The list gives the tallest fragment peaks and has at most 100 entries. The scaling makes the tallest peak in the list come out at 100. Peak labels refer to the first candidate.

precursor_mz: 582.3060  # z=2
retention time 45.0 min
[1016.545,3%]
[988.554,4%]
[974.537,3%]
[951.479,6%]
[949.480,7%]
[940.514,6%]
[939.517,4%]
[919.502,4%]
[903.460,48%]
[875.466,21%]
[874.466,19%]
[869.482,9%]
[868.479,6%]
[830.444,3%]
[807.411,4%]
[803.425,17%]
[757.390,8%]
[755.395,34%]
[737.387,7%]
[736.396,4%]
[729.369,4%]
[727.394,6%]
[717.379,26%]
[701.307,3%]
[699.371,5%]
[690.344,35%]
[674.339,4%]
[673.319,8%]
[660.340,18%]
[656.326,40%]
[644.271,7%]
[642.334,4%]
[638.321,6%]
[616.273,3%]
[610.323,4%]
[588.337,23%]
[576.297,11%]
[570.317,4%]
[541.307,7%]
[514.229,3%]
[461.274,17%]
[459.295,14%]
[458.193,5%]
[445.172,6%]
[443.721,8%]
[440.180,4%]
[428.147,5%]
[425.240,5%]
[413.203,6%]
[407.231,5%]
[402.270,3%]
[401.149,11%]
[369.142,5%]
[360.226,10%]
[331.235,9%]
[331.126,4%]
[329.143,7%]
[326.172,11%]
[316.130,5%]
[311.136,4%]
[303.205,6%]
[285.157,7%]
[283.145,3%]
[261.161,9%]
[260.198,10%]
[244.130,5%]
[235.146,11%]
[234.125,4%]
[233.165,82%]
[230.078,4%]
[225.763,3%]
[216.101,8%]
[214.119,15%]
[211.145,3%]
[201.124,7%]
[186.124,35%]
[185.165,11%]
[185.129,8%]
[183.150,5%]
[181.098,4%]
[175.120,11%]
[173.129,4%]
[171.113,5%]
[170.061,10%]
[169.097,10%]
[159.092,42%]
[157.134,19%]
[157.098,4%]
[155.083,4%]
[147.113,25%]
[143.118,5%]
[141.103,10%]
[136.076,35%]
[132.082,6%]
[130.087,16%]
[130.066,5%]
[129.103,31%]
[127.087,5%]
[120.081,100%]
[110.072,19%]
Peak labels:
- imm. F, 120.081
- y1-H2O, 129.103
- y1-NH3, 130.087
- y1, 147.113
- imm. W, 159.092
- a2, 233.165
- y2, 260.198
- b2, 261.161
- y3, 331.235
- y4, 402.270
- y8-NH3++, 443.721
- internal WEE, 445.172
- y5, 459.295
- y6, 588.337
- y7-H2O, 699.371
- y7, 717.379
- y8, 903.460
- y9, 1016.545
Potential peptides: {"FIWEEGAAIK": "99%"}
PTMs: none; Measured neutral mass: 1162.597 Da

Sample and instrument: Proteins were subjected to digestion with trypsin. Fragmentation was done with HCD.